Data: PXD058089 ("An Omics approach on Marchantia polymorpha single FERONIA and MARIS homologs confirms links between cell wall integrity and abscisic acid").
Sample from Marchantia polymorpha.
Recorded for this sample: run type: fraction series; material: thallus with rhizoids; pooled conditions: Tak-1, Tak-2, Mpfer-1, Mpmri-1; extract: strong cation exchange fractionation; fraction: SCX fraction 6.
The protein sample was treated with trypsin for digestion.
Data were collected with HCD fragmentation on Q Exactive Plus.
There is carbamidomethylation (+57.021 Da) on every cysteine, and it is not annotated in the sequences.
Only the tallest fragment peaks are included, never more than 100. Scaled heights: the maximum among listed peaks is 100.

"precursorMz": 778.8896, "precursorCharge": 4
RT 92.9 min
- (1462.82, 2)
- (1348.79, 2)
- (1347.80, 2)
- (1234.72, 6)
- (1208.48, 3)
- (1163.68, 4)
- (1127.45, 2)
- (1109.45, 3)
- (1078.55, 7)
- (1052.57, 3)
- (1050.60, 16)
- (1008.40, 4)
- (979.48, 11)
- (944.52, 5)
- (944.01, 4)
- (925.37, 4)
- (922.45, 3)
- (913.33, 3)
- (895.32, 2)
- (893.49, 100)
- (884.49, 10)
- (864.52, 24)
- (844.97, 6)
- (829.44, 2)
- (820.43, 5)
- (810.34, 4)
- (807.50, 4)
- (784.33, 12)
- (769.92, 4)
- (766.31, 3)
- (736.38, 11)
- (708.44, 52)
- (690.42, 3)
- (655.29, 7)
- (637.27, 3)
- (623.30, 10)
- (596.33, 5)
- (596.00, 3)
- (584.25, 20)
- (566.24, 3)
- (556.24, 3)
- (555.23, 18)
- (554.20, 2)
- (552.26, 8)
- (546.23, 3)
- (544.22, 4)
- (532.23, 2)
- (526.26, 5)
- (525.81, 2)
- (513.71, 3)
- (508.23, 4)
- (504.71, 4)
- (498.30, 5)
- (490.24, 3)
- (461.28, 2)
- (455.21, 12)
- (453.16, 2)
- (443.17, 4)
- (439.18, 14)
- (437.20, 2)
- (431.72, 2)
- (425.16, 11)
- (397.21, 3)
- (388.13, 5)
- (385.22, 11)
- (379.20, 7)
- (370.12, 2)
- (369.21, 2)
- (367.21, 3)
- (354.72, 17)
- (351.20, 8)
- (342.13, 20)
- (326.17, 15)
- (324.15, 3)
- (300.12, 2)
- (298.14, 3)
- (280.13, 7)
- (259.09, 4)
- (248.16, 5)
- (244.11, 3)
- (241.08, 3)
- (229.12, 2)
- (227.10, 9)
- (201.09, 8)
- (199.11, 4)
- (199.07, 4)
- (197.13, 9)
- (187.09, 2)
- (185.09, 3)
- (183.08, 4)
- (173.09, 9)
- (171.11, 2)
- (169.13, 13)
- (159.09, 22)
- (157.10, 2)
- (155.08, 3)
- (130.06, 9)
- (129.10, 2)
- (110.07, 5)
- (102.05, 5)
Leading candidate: EAPVEEEPEDTTPPEDIALWGVPLLHTK 99%
Mods: none
Monoisotopic mass: 3111.5288 Da
Precursor mass error: +0.2 ppm
Backbone bonds with an ion: 19 of 27
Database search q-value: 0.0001
Order not fixed by the main ion series: E1-A2, P8-T11, P14-E15, P23-L24, T27-K28
Peak labels: 893.49 -> y16 2+; 708.44 -> y6; 864.52 -> y8; 159.09 -> immonium W; 342.13 -> PED internal; 584.25 -> PVEEE internal; 354.72 -> y6 2+; 1050.60 -> y9; 326.17 -> PVE internal; 439.18 -> PPED internal; 169.13 -> PV-CO internal; 455.21 -> PVEE internal; 784.33 -> b7; 385.22 -> y3; 623.30 -> PPEDIA internal; 884.49 -> y16-H2O 2+; 173.09 -> a2; 197.13 -> PV internal; 227.10 -> EP internal; 201.09 -> b2; 552.26 -> PPEDI internal; 280.13 -> b3-H2O; 655.29 -> b6; 379.20 -> b4-H2O; 1234.72 -> y11; 844.97 -> y15 2+; 596.33 -> y16 3+ 13C; 102.05 -> a1; 388.13 -> EEE internal; 498.30 -> y4; 110.07 -> immonium H; 248.16 -> y2; 183.08 -> b2-H2O; 259.09 -> EE internal; 508.23 -> b5-H2O; 944.01 -> y17 2+; 807.50 -> y7; 1163.68 -> y10; 199.11 -> TP internal; 544.22 -> PEDTT internal; 443.17 -> PEDT internal; 690.42 -> y6-H2O; 298.14 -> b3; 244.11 -> WG internal; 397.21 -> b4; 324.15 -> PPE internal; 367.21 -> y3-H2O; 1208.48 -> b11-H2O; 241.08 -> EE-H2O internal; 596.00 -> y16 3+; 229.12 -> VE internal; 525.81 -> y9 2+; 157.10 -> GV internal; 1348.79 -> y12 13C; 129.10 -> y1-H2O; 461.28 -> PLLH internal; 369.21 -> a4; 370.12 -> EEE-H2O internal; 1347.80 -> y12; 171.11 -> TP-CO internal; 1462.82 -> y13